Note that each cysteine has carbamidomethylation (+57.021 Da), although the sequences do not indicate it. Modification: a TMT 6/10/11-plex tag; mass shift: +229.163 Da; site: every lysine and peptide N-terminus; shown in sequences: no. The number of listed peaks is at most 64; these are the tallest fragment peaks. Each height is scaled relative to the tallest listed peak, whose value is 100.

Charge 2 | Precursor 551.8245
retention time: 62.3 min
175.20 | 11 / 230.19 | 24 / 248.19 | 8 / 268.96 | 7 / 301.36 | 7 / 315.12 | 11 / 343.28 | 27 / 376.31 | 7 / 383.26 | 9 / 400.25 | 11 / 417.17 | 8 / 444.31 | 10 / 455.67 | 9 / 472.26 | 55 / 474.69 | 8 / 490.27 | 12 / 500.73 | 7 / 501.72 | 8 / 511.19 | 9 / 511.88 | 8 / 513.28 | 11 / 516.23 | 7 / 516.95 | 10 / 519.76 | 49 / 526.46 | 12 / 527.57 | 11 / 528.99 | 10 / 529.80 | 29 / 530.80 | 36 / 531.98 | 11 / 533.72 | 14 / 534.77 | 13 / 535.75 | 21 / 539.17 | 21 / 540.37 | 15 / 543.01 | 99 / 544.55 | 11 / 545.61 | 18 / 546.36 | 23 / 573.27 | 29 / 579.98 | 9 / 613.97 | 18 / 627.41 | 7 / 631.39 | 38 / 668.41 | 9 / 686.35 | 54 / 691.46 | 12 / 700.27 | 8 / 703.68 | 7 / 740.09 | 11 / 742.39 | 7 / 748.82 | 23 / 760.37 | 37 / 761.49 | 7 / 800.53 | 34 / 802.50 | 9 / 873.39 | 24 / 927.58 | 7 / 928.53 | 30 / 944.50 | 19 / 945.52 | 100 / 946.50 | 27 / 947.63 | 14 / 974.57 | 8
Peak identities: precursor-H2O(2+) = 543.01, b2 = 472.26, b4 = 686.35, y5 = 631.39, y6 = 760.37, b5 = 800.53, b6 = 928.53, b3 = 573.27, b1 = 343.28, y4-NH3 = 513.28, y1 = 175.20, a2 = 444.31, b4-H2O = 668.41, y3 = 417.17, y6-H2O = 742.39, y6 13C = 761.49
Leading candidate: LETLNQR (prob. 0.99)
Molecular formula: C44[13C]4H84N13[15N]O15
Error: -0.1 ppm
Bond coverage: 6 of 6
Protein's organism: Paratrimastix pyriformis
Stretches of unproven order: none

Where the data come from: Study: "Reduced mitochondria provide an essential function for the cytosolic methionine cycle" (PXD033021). Sample species: Paratrimastix pyriformis. Recorded for this sample: material: cells; tmt channels: differential centrifugation subcellular fractions (LOPIT). The digesting enzyme was trypsin. Setup: Orbitrap Fusion, CID. Fragment masses are of low resolution, good to about 0.5 m/z.